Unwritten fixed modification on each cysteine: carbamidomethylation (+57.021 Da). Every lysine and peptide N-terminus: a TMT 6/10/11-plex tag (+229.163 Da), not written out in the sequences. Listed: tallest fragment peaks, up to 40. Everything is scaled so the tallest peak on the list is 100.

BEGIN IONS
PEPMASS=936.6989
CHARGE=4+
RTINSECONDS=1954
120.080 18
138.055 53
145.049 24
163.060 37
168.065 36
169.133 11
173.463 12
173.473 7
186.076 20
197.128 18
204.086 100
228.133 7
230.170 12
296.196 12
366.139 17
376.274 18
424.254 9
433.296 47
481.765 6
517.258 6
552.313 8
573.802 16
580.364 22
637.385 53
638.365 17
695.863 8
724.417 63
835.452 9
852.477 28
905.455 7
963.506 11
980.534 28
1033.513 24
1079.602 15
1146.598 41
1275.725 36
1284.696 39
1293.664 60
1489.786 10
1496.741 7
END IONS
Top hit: none found
Measured neutral mass: 3742.766 Da

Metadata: The origin of the sample is Thermochaetoides thermophila. The sample: strain: CGMCC 3.17990; material: mycelium; medium: CCM medium; time: 3 days growth; temperature: 30, 50 and 55 °C mixed in one TMT set; fraction: 15. Protein cleavage by trypsin. Note that the data were acquired on Q Exactive Plus with HCD fragmentation.